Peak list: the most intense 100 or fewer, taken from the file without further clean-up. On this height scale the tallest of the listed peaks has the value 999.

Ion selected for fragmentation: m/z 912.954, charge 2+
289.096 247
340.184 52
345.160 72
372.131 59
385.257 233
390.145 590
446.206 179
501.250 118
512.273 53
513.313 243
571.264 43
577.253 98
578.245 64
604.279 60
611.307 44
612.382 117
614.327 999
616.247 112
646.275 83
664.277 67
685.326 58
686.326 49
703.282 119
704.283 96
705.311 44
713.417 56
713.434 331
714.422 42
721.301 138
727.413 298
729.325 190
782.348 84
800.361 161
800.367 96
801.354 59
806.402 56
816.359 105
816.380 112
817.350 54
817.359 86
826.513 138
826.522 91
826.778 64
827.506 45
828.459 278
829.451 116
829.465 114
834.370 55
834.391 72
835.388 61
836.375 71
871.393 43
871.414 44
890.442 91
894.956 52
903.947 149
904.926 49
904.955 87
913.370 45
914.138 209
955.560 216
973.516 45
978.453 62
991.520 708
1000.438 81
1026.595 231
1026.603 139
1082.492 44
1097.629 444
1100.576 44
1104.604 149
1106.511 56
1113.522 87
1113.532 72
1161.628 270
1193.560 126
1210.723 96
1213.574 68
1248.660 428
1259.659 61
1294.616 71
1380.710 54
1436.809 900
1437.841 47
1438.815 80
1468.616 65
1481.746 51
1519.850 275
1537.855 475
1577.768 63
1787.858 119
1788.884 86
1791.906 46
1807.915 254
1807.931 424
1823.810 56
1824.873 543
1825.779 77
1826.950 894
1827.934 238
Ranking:
#1 VMNTMSGIYTLPENVR	high
PTMs: none | Elemental formula: C78H129N21O25S2 | Intensity explained: 30% | Cleavages seen: 9 of 15 | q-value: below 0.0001 | Organism: Chryseobacterium nematophagum | Measured neutral mass: 1823.893 Da
Peak labels: 614.327 is y5; 991.520 is y8; 1248.660 is y11; 727.413 is y6; 828.459 is y7; 1161.628 is y10; 446.206 is b4; 903.947 is prec-H2O²⁺; 1104.604 is y9; 721.301 is b7; 1193.560 is b11-H2O; 703.282 is b7-H2O; 829.465 is y7 iso1; 816.380 is b8-H2O; 577.253 is b5; 704.283 is b7-H2O iso1; 646.275 is b6-H2O; 345.160 is b3; 834.391 is b8; 664.277 is b6; 1577.768 is y14-NH3; 835.388 is b8 iso1; 817.350 is b8-NH3; 973.516 is y8-H2O
Likely also present: C(cam)QTPELAAEITVQPIR/2 at m/z 913.48, with 289.096 is b2; 385.257 is y3; 390.145 is b3; 513.313 is y4; 612.382 is y5; 713.434 is y6; 729.325 is b6; 800.361 is b7; 826.513 is y7; 955.560 is y8; 1000.438 is b9; 1026.595 is y9; 1097.629 is y10; 1113.522 is b10; 1210.723 is y11; 1436.809 is y13; 1537.855 is y14

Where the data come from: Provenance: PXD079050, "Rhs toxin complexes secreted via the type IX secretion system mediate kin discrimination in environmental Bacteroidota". The sample was prepared from Chryseobacterium nematophagum. Sample details: material: culture supernatant (secreted proteins); genotype: wild type; time: overnight culture; extract: TCA precipitation. Proteolysis: trypsin. Run on timsTOF HT.